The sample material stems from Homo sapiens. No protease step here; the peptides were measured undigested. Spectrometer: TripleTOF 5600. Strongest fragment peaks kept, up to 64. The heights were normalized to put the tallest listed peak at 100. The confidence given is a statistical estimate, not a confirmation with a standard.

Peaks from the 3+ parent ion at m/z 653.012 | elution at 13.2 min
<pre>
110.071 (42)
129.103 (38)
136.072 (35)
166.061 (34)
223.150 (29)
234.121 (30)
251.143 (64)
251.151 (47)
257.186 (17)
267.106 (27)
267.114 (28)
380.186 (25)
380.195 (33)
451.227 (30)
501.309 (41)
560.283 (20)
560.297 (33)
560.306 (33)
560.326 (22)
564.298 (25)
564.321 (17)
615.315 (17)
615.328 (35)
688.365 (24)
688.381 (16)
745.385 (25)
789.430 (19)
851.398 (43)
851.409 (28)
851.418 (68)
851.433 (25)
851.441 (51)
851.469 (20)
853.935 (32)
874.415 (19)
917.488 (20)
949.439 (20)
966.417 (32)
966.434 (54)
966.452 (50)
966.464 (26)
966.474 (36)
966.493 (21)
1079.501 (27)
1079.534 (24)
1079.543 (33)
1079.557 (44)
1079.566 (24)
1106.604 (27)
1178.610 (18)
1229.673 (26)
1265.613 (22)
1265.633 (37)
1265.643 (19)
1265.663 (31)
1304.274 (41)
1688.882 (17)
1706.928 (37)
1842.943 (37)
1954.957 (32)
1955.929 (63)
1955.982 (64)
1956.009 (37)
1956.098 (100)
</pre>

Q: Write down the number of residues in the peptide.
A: 16 residues.

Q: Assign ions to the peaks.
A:
560.297: y4
688.365: y5 +Q
851.418: y6 +Y
966.434: y7 +D
1079.534: y8 +I
1178.610: y9 +V
1265.633: y10 +S
789.430: y13++ +ALK
1706.928: y14 +E
853.935: y14++
615.328: y15+++ +H
251.151: b2 +IH
380.195: b3 +E
451.227: b4 +A
564.321: b5 +L
1106.604: b10
949.439: y7-NH3
745.385: y12-NH3++
1688.882: y14-H2O
223.150: a2
110.071: imm(H)

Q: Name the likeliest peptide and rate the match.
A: IHEALKSVIDYQTHFR
Est. probability: 0.99